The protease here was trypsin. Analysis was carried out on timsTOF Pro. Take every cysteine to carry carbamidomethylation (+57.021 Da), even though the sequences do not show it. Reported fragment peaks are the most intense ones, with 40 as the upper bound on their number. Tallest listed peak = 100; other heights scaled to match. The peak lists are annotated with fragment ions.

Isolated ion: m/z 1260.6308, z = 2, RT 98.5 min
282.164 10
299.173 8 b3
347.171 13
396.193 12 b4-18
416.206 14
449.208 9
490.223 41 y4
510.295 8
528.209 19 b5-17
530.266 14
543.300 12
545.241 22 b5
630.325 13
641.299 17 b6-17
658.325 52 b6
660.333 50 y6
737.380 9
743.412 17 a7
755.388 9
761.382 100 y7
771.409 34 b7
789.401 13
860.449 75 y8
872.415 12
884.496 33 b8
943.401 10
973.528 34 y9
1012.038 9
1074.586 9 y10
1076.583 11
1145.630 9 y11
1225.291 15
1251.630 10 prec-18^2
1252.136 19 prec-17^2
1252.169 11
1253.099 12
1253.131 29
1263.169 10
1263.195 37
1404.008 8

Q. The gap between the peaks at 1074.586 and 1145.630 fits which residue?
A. A gap of 71.044 fits alanine (A), residue mass 71.037.

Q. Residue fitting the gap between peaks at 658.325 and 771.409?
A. The separation is 113.084, consistent with leucine or isoleucine (L/I) at residue mass 113.084.

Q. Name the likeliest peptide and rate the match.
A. QVADMILLDDNFATIVTGIEEGR
Confidence in the match: confident, 99%

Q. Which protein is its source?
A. Sodium/potassium-transporting ATPase subunit alpha (EDS130_LOCUS20958, A0A814QFN6, Adineta ricciae), residues 816 to 838 (shared; other genes: 8).